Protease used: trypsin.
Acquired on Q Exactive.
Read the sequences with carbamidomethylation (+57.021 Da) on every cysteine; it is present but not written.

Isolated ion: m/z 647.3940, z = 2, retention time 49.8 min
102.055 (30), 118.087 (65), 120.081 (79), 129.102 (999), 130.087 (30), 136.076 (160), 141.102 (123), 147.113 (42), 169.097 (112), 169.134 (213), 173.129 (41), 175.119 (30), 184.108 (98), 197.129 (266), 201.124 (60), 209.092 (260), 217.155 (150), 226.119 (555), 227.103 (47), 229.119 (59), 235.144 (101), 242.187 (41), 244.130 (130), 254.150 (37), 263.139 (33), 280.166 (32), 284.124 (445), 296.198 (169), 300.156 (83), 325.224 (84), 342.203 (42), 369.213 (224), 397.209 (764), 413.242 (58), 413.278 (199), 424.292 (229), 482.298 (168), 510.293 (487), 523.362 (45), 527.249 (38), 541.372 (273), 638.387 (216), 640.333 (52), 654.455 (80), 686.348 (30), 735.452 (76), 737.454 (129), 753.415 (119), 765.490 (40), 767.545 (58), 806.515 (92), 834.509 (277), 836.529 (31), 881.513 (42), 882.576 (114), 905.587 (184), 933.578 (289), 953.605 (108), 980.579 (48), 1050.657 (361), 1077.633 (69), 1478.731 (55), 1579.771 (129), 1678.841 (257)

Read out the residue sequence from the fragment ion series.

Precursor m/z = 647.3940, charge = 2+, neutral mass = 1292.773 Da.

Stepping through the y ions from the C-terminus, beginning from water plus a proton (19.018):
y1 118.087: +99.069 = V
y2 217.155: +99.068 = V
y4 413.278: +196.123 = a gap, perhaps P + V
y5 541.372: +128.094 = K
y6 654.455: +113.083 = L/I
y7 767.545: +113.090 = L/I
y8 882.576: +115.031 = D
y9 953.605: +71.029 = A
y10 1050.657: +97.052 = P
Taking the last y ion from MH+ leaves 243.12 = a gap, perhaps D + K, or R + S

b series | from N-terminus | start H+ (1.007):
b2 244.130: +243.123 = a gap, perhaps D + K, or R + S
b 527.249: +283.119 = a gap, perhaps P + W
b 640.333: +113.084 = L/I
b 753.415: +113.082 = L/I
b 881.513: +128.098 = K
b 1077.633: +196.120 = a gap, perhaps P + V
MH+ minus water minus the last b ion: 198.14 = tentatively V + V

The steps fix [gap 243.123]PADLLK[gap 196.120]VV, where a mass stands for residues that they leave open. Read L as L or I.

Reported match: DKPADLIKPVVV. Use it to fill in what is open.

243.123 Da is DK, whose residues add up to 243.122.
196.120 Da is PV, whose residues add up to 196.121.
The peptide's calculated mass is 1292.770 Da.

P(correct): 0.99
Identified fragments: 118.087 is y1, 217.155 is y2, 226.119 is b2-18, 227.103 is b2-17, 244.130 is b2, 284.124 is PAD internal, 296.198 is PVV internal, 300.156 is ADL internal, 325.224 is KPV internal, 342.203 is DLI internal, 397.209 is PADL internal, 413.242 is ADLI internal, 413.278 is y4, 424.292 is KPVV internal, 510.293 is PADLI internal, 527.249 is b5, 541.372 is y5, 638.387 is parent-18^2+, 640.333 is b6, 654.455 is y6, 753.415 is b7, 767.545 is y7, 881.513 is b8, 882.576 is y8, 953.605 is y9, 1050.657 is y10, 1077.633 is b10